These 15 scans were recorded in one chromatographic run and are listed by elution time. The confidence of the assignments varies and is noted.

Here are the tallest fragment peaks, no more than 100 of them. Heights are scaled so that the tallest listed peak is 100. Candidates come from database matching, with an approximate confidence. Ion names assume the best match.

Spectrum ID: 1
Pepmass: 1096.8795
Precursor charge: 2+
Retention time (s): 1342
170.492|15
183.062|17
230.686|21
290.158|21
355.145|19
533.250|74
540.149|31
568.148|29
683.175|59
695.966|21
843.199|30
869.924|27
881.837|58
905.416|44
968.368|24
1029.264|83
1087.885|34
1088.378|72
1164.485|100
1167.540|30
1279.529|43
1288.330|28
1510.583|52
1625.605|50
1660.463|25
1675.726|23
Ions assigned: y4 533.25, y7 +EKD 905.42, y10 +GSD 1164.49, y11 +D 1279.53, y13 +C[Carbamidomethyl]A 1510.58, y14 +D 1625.61, y15²⁺ +H 881.84, b5 568.15, b6 +D 683.18, b7 +C[Carbamidomethyl] 843.20, b9 +AD 1029.26, b12 +GSD 1288.33, a5 540.15, precursor-H2O²⁺ 1087.89, precursor-NH3²⁺ 1088.38
Candidates:
- C[Pyro-carbamidomethyl]DGDHDC[Carbamidomethyl]ADGSDEKDC[Carbamidomethyl]TPR (speculative)

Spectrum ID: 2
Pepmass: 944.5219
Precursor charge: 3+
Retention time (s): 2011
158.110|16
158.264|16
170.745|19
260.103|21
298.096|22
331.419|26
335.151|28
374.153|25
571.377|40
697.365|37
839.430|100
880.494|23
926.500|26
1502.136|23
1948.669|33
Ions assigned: y16²⁺ 926.50, b15²⁺ 839.43
Candidates:
- ELSISKHLAQNLIDDGPVRPSVWKK at M+1 (tentative)

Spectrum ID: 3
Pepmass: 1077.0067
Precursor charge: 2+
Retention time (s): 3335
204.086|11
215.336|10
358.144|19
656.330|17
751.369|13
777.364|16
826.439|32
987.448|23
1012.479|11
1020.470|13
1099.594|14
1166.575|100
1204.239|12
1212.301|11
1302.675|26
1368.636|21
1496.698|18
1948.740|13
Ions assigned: y5 656.33, y7 +GI 826.44, y10 +PQN[Deamidated] 1166.58, y12 +SD 1368.64, y13 +Q 1496.70, y18²⁺ 1020.47, b9 987.45, internal PME 358.14
Candidates:
- IPMESVQSDPQN[Deamidated]GIHC[Carbamidomethyl]IAR (good)
Calculated monoisotopic mass: 2152.0041 Da
Protein match: Electrogenic sodium bicarbonate cotransporter 4 (SLC4A5, Q9BY07)
Taxon: Homo sapiens

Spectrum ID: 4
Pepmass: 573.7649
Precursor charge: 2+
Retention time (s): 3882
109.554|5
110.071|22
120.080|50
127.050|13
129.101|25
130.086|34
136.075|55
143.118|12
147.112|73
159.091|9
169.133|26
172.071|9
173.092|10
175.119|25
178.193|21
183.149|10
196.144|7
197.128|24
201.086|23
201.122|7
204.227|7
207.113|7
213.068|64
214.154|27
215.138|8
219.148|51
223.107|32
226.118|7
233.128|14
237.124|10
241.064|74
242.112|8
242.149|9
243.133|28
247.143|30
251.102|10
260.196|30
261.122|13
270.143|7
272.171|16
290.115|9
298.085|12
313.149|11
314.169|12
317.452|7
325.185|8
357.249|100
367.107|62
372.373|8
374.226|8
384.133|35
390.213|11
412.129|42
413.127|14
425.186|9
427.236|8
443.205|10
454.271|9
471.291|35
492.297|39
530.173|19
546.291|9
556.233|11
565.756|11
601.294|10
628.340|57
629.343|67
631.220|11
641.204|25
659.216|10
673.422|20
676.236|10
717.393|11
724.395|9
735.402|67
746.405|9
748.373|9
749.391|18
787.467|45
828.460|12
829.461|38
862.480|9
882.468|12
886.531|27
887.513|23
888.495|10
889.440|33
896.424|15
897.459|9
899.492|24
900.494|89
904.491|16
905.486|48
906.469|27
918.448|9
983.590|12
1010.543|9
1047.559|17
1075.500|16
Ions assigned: y1 +K 147.11, y2 +L 260.20, y3 +P 357.25, y4 +N 471.29, y6 +YT 735.40, y8 +GN 906.47, b2 +C[Pyro-carbamidomethyl]P 241.06, b3 +G 298.09, b4 +N 412.13, b6 +YT 676.24, y1-H2O 129.10, y1-NH3 130.09, y6-H2O 717.39, y8-NH3 889.44, b6-NH3 659.22, a2 213.07, a4 384.13, internal TNP 313.15, internal NPL 325.19, imm Y 136.08
Candidates:
- C[Pyro-carbamidomethyl]PGNYTNPLK (fair)

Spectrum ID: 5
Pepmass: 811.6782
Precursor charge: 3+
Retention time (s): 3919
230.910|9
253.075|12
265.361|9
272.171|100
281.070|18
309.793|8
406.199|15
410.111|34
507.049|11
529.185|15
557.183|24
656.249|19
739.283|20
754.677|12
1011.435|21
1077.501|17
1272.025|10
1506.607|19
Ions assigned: y2 +PR 272.17, b2 +C[Pyro-carbamidomethyl]H 281.07, b3 +E 410.11, b4 +F 557.18, b5 +V 656.25, b6-H2O 739.28, a2 253.08, a4 529.19
Candidates:
- C[Pyro-carbamidomethyl]HEFVTFSC[Carbamidomethyl]PGADKGPASDDPR (tentative)

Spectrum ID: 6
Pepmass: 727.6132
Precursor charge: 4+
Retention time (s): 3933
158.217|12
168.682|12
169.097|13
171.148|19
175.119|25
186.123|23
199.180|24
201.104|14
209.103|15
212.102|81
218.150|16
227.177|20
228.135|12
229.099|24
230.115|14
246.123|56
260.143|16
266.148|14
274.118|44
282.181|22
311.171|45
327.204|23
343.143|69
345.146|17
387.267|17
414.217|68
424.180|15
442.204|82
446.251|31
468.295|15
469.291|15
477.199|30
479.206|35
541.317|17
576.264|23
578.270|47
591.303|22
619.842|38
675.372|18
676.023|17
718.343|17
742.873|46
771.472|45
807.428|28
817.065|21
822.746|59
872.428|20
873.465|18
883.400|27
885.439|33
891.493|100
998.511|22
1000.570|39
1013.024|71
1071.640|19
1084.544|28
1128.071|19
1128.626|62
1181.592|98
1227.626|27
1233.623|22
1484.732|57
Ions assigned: y2 +AK 218.15, y8 891.49, y8²⁺ 446.25, y13 1484.73, y13²⁺ 742.87, y15²⁺ +MK 872.43, y18²⁺ +PAI 1013.02, y22²⁺ 1233.62, y22³⁺ 822.75, b2 +MP 229.10, b3 +N 343.14, b4 +V 442.20, b8 883.40, b22³⁺ 817.07, a2 201.10, a4 414.22, internal PAI 282.18, internal PNV 311.17, internal KPT 327.20, internal PAIMK 541.32
Candidates:
- MPNVPN[Deamidated]TQPAIMKPTEEHPAYTQIAK (tentative)
- MPNVPNTQ[Deamidated]PAIMKPTEEHPAYTQIAK (tentative)
These differ only in where the modification sits.
Protein match: Secretory carrier-associated membrane protein 1 (SCAMP1, O15126)
Taxon: Homo sapiens

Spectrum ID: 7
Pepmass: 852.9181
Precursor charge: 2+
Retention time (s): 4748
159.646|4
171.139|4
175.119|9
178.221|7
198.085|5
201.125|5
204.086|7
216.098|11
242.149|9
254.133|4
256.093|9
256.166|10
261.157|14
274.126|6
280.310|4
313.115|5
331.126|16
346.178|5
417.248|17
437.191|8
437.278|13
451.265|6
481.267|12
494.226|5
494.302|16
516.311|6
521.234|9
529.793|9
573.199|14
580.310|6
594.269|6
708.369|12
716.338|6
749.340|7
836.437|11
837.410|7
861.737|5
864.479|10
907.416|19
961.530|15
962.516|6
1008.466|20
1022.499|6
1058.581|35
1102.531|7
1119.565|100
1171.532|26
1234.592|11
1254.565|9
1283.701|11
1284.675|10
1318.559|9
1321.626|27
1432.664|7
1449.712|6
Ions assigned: y1 +R 175.12, y3 +LY 451.27, y4 +E 580.31, y5 +Q 708.37, y6 +Q 836.44, y7 +W 1022.50, y8 +P 1119.57, y9 +D 1234.59, y10 +S 1321.63, b3 +AAL 256.17, b11 1254.57, y8-NH3 1102.53, y11-NH3 1432.66, y11-H2O²⁺ 716.34, internal QSD-H2O 313.12, internal QSD 331.13
Candidates:
- AALQSDPWQQELYR (firm)
Calculated monoisotopic mass: 1703.8267 Da
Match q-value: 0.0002
Protein match: Very long-chain specific acyl-CoA dehydrogenase, mitochondrial (ACADVL, P49748)
Taxon: Homo sapiens

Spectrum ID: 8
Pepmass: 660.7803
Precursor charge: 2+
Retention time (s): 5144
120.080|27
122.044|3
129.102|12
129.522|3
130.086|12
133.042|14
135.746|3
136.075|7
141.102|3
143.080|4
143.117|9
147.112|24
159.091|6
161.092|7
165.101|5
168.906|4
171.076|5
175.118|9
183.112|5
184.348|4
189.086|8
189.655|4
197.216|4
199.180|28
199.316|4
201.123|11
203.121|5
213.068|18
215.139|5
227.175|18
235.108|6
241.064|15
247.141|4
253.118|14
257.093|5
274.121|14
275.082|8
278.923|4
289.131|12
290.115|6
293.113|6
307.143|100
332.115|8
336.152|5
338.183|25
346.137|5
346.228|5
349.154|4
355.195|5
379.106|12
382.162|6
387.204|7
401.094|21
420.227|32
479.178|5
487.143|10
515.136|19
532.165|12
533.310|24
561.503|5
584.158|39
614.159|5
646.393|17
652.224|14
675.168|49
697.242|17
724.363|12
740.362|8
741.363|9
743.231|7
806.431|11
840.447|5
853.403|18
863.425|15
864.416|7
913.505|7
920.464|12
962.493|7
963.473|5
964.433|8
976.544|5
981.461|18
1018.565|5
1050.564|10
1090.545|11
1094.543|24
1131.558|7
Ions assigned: y1 +K 147.11, y2 +C[Carbamidomethyl] 307.14, y3 +I 420.23, y4 +L 533.31, y5 +L 646.39, y6 +C[Carbamidomethyl] 806.43, y7 +N 920.46, b2 +C[Pyro-carbamidomethyl]P 241.06, b3 +C[Carbamidomethyl] 401.09, b4 +N 515.14, b5 +C[Carbamidomethyl] 675.17, y1-H2O 129.10, y1-NH3 130.09, y2-H2O 289.13, y2-NH3 290.12, a2 213.07, a4 487.14, internal C[Carbamidomethyl]LL 387.20, internal PC[Carbamidomethyl]NC[Carbamidomethyl] 532.17, imm C(cam) 133.04
Candidates:
- C[Pyro-carbamidomethyl]PC[Carbamidomethyl]NC[Carbamidomethyl]LLIC[Carbamidomethyl]K (fair)

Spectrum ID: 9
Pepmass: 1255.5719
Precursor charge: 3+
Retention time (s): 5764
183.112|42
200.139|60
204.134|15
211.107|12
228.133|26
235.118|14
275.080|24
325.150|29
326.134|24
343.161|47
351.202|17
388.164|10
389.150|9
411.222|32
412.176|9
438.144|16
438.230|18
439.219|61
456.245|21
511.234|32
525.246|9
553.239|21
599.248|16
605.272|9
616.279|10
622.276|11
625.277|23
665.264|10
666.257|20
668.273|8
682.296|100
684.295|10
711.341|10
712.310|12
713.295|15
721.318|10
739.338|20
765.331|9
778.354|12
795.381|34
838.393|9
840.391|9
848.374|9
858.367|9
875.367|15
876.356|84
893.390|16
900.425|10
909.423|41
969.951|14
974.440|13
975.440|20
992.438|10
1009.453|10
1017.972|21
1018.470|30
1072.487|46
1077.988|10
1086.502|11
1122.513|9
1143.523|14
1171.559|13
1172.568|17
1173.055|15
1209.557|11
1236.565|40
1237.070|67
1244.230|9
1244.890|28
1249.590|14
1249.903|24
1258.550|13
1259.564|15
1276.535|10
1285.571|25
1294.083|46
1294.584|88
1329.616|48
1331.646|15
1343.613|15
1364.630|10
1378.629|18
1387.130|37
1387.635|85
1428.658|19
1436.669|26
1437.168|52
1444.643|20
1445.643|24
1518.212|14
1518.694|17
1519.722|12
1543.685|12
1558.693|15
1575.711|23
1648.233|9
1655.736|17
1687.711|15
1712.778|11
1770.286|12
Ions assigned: y2 +GK 204.13, y3 +F 351.20, y4 +C[Carbamidomethyl] 511.23, y5 +N 625.28, y6 +G 682.30, y7 +I 795.38, y8 +N 909.42, y9 +Y 1072.49, y10 +V 1171.56, y12 +GT 1329.62, y13 +D 1444.64, y14 +N 1558.69, y15 +E 1687.71, y18²⁺ +PHI 1017.97, y19²⁺ +H 1086.50, y23²⁺ 1236.57, y24²⁺ +N[Deamidated] 1294.08, y25²⁺ +V 1343.61, y26²⁺ +S 1387.13, y27²⁺ +V 1436.67, y28²⁺ +Y 1518.21, b2 +QV 228.13, b3 +D 343.16, b4 +L 456.25, b5 +C[Carbamidomethyl] 616.28, b7 +NY 893.39, b8 +V 992.44, b26²⁺ 1428.66, y6-NH3 665.26, y7-NH3 778.35, y18-NH3²⁺ 1009.45, y19-NH3²⁺ 1077.99, y24-NH3²⁺ 1285.57, y26-NH3²⁺ 1378.63, b2-NH3 211.11, b3-H2O 325.15, b3-NH3 326.13, b4-H2O 438.23, b4-NH3 439.22, b5-NH3 599.25, b6-H2O 712.31, b6-NH3 713.30, b7-H2O 875.37, b7-NH3 876.36, b8-H2O 974.44, b8-NH3 975.44, b11-NH3 1276.54, b15-H2O 1575.71, b16-H2O 1712.78, b22-H2O²⁺ 1209.56, a2 200.14, precursor-H2O³⁺ 1249.59, precursor-NH3³⁺ 1249.90, internal HP 235.12, internal C[Carbamidomethyl]N 275.08, internal LC[Carbamidomethyl]N 388.16, internal DLC[Carbamidomethyl] 389.15, internal C[Carbamidomethyl]NY 438.14, y18²⁺ isotope 1018.47, y10 isotope 1172.57, y23²⁺ isotope 1237.07, y24²⁺ isotope 1294.58, y26²⁺ isotope 1387.64, y27²⁺ isotope 1437.17, y13 isotope 1445.64
Candidates:
- QVDLC[Carbamidomethyl]NYVSVN[Deamidated]GATAHPHIENDGTVYNIGNC[Carbamidomethyl]FGK (firm)
Calculated monoisotopic mass: 3763.6995 Da
Protein match: Retinoid isomerohydrolase (RPE65, Q16518)
Taxon: Homo sapiens

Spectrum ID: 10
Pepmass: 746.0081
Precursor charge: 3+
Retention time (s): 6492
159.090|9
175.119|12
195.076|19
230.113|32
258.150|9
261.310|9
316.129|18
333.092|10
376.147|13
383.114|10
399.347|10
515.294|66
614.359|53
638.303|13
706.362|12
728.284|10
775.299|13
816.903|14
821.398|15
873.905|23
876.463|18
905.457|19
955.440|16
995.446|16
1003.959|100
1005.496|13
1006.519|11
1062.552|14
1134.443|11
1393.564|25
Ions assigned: y1 +R 175.12, y5 515.29, y5²⁺ 258.15, y6 +V 614.36, y8 +FD 876.46, y9 +E 1005.50, y15²⁺ 873.91, y16²⁺ +Y 955.44, y17²⁺ +P 1003.96, b2 +TQ 230.11, y17-NH3²⁺ 995.45
Candidates:
- TQPYDVYDQVEFDVPVGSR + a sodium ion in place of a proton (+21.982 Da) (site open) (tentative)

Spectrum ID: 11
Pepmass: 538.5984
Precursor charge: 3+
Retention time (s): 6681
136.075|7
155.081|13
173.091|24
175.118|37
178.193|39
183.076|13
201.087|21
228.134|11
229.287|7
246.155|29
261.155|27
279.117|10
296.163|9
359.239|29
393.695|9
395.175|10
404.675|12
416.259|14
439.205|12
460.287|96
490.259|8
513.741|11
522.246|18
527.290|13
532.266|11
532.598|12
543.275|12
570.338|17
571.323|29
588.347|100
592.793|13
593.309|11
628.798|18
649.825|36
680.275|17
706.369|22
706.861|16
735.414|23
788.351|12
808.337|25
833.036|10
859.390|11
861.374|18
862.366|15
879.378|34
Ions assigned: y1 +R 175.12, y2 +A 246.16, y3 +I 359.24, y4 +T 460.29, y5 +Q 588.35, y6 +F 735.41, b2 +EA 201.09, b6 680.28, b7 +Q 808.34, b8 +A 879.38, y5-H2O 570.34, y5-NH3 571.32, b2-H2O 183.08, b3-H2O 296.16, b8-H2O 861.37, a2 173.09, precursor-H2O³⁺ 532.60, internal IN 228.13
Candidates:
- EAINVEQAFQTIAR, carrying an aluminium ion in place of three protons (+23.958 Da) at an undetermined site (good)
Protein match: Ras-related protein Rab-7a (RAB7A, P51149)
Taxon: Homo sapiens

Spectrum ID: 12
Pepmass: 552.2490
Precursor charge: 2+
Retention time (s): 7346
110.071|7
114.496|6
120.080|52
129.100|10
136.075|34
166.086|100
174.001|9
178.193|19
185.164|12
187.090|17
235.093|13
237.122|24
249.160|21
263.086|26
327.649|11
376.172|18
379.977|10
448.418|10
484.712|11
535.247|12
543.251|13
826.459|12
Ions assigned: y1 +F 166.09, y2 +A 237.12, b2 +MM 263.09, b3 +L 376.17, a2 235.09, precursor-H2O²⁺ 543.25, imm F 120.08
Candidates:
- MMLMSTATAF (fair)

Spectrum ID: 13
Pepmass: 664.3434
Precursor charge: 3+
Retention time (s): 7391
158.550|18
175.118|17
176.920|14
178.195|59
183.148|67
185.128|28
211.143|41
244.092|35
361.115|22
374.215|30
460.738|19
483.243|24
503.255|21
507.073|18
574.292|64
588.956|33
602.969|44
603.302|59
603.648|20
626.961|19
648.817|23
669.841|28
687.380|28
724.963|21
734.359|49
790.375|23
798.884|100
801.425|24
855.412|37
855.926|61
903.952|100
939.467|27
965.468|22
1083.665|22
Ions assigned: y1 +R 175.12, y3 +AQ 374.22, y4 +E 503.26, y5 +A 574.29, y6 +L 687.38, y7 +N 801.43, y13²⁺ 734.36, y14²⁺ +E 798.88, y15²⁺ +L 855.41, y16²⁺ +P 903.95, y16³⁺ 602.97, y17²⁺ +A 939.47, b2 +IA 185.13, y14-NH3²⁺ 790.38, internal PL-CO 183.15, internal PL 211.14, y16³⁺ isotope 603.30
Candidates:
- IAPLEEGTLPFNLAEAQR with a sodium ion in place of a proton (+21.982 Da); the site is not settled (good)
Protein match: Electrogenic aspartate/glutamate antiporter SLC25A13, mitochondrial (SLC25A13, Q9UJS0)
Taxon: Homo sapiens

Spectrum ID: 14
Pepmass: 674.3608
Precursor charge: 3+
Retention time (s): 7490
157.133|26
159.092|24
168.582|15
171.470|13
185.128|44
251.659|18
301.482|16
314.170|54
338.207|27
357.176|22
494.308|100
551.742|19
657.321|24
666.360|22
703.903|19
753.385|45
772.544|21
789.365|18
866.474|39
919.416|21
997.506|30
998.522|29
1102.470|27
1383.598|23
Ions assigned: y4 494.31, y6 +GD 666.36, y7 +S 753.39, y8 +L 866.47, y9 +M 997.51, b2 +LA 185.13, b3 +E 314.17, a2 157.13, internal DLQ 357.18
Candidates:
- LAEILGADLQMLSGDPHLK (good)
Calculated monoisotopic mass: 2020.0663 Da
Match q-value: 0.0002
Protein match: Retinol-binding protein 3 (RBP3, P10745)
Taxon: Homo sapiens

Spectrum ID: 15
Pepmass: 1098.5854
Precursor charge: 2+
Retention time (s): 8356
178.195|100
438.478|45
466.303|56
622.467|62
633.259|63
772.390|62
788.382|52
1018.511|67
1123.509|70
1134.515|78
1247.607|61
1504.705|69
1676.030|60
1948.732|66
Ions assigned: y8 772.39, y11 +TC[Carbamidomethyl]T 1134.52, y12 +L 1247.61, y14 +EQ 1504.71, b5 466.30
Candidates:
- LLAPALLEQLTC[Carbamidomethyl]TPGSGELGR (good)
Calculated monoisotopic mass: 2195.1620 Da
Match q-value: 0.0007
Protein match: ATP-binding cassette sub-family A member 2 (ABCA2, Q9BZC7)
Taxon: Homo sapiens

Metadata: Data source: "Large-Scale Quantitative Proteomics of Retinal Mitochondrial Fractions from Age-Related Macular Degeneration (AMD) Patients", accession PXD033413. The analysed material came from Homo sapiens. Conditions of this sample: material: retinal pigment epithelium, organelle-enriched fraction; clinical group: early AMD (Minnesota Grading System stage 2). The digestion used trypsin. The measurements were made on Orbitrap Fusion Lumos.